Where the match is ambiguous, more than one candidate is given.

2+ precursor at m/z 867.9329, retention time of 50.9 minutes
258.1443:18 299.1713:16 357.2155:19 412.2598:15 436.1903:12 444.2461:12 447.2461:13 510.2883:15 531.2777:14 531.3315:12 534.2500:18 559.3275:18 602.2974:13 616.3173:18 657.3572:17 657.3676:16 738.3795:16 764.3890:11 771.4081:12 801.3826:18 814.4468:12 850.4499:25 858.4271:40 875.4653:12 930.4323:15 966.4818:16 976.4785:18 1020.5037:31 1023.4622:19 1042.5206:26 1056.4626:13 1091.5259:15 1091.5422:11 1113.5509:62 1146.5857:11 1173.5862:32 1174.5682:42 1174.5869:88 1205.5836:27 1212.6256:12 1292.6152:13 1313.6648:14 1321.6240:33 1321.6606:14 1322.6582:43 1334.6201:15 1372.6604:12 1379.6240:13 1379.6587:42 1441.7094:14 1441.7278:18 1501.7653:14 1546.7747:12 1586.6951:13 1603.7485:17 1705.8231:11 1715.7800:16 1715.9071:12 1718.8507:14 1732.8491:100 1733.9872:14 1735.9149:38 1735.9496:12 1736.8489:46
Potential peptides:
  TSVLENASADLVVC(+57.02)EK (highly likely, 90%)
Modified residues: carbamidomethylation on C14; Molecular formula: C72H123N19O28S; Calculated mass: 1733.8506 Da; Error: +0.4 ppm; Matched intensity: 12%; Backbone bonds with an ion: 6 of 15; Neutral mass: 1733.851 Da; Residues whose order the peaks leave open: T1-S2, V3-L4, S8-V13, C14-K16
Annotated peaks: 1020.5037 (y9), 1205.5836 (y11), 616.3173 (y5-H2O), 258.1443 (y2-H2O), 1334.6201 (y12), 1441.7094 (b14-H2O), 436.1903 (y3), 1546.7747 (y14), 1091.5422 (y10)

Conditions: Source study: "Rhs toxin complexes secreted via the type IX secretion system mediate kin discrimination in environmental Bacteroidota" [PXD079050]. The sample originates from Chryseobacterium nematophagum. Recorded for this sample: material: culture supernatant (secreted proteins); time: overnight culture; extract: TCA precipitation. Protein digestion was performed with trypsin. Instrument used: timsTOF HT.